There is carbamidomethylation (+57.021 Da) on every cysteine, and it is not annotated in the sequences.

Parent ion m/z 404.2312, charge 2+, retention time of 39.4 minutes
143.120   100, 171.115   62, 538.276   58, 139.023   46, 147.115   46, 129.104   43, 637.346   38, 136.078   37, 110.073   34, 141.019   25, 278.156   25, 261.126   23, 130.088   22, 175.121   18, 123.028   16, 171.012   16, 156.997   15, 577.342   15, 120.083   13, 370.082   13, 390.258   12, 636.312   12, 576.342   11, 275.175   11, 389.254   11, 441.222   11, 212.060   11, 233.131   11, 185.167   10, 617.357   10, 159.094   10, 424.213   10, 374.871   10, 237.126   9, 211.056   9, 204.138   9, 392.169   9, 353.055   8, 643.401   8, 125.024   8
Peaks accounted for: 147.115 (y1) | 278.156 (y2) | 441.222 (y3) | 538.276 (y4) | 637.346 (y5) | 171.115 (b2) | 129.104 (y1-18) | 130.088 (y1-17) | 143.120 (a2) | 233.131 (internal PY-28) | 261.126 (internal PY) | 392.169 (internal PYM) | 136.078 (imm Y)
First choice: AVVPYMK (confidence 0.99)
Modified residues: none
Elemental formula: C38H62N8O9S
Error: +14.6 ppm
Explained intensity: 56%
Backbone bonds with an ion: 5 of 6
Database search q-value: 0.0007
Protein: Glucose 1-dehydrogenase (RAK27_07250, A0AAW9K847)
Residues: 119-125
Protein's organism: Carnobacterium maltaromaticum

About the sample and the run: Recorded for this sample: material: bacterial cells; medium: meat simulation medium; time: exponential growth phase. The protein sample was treated with trypsin for digestion. The instrument was Q Exactive HF-X, and the fragmentation method was HCD.